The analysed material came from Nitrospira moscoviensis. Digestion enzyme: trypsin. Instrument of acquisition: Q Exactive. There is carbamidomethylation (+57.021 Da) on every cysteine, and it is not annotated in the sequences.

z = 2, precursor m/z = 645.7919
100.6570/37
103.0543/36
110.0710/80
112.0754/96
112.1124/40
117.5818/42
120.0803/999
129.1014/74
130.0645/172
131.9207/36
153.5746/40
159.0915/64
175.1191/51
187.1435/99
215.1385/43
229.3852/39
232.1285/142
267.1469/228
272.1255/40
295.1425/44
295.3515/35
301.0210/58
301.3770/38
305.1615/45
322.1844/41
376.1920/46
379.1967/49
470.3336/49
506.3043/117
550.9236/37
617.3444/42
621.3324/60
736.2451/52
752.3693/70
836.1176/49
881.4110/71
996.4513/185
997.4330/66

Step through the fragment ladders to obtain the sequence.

The precursor at m/z 645.7919 with charge 2+ has a neutral mass of 1289.569 Da.

y series | from C-terminus | start H2O + H+ (19.018):
y1 175.1191: +156.1013 = R
y2 322.1844: +147.0653 = F
y4 506.3043: +184.1199 = possibly A + L/I (order not shown)
y5 621.3324: +115.0281 = D
y6 752.3693: +131.0369 = M
y7 881.4110: +129.0417 = E
y8 996.4513: +115.0403 = D
Gap between the last y ion and the whole peptide (MH+): 294.13 = a mass that would fit F + F

From these steps alone: [294.13]DEMD[184.1199]FR.

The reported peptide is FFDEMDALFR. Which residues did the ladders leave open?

294.13: FF, 294.137 by calculation
184.1199: AL, 184.121 by calculation
Its calculated mass is 1289.575 Da, and the precursor gives 1289.569.

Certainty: firm
Assignments:
imm F: 120.0803
y1+: 175.1191
a2+: 267.1469
b2+: 295.1425
y2-NH3+: 305.1615
y2+: 322.1844
y4+: 506.3043
y5+: 621.3324
y6+: 752.3693
y7+: 881.4110
y8+: 996.4513